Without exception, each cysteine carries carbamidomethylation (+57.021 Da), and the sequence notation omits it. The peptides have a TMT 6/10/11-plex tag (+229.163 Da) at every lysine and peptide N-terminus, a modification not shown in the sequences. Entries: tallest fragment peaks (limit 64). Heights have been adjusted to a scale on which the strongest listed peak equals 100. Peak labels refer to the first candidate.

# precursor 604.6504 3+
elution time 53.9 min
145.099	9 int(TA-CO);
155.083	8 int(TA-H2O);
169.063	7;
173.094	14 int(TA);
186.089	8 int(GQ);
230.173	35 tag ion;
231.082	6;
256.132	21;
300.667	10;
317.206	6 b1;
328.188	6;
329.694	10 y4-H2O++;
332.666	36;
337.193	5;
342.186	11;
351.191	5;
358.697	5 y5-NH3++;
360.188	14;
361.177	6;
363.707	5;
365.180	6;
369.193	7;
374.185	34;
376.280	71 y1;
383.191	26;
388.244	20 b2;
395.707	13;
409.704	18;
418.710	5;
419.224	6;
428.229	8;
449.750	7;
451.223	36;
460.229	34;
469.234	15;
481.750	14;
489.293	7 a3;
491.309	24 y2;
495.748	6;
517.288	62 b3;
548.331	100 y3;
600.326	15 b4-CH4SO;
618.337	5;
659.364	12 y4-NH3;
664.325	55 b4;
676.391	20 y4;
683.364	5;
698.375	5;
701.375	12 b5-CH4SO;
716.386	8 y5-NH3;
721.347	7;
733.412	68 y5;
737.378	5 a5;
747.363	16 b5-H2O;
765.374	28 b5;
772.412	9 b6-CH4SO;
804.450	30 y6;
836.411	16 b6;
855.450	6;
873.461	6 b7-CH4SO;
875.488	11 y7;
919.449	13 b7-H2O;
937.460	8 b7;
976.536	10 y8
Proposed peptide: SAEM[Oxidation]TATAAGQGDK (99%)
Modifications: oxidation on M4
Formula: C68[13C]8H128N18[15N]2O28S
From protein: Methyl-accepting chemotaxis sensory transducer (Dhaf_1373, B8G2B1)
Organism: Desulfitobacterium hafniense

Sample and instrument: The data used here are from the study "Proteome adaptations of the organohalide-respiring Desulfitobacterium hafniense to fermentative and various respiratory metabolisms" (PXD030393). The sample was prepared from Desulfitobacterium hafniense DCB-2. Peptides were generated by digestion with trypsin. Precursors were fragmented using HCD; instrument: Orbitrap Fusion Lumos.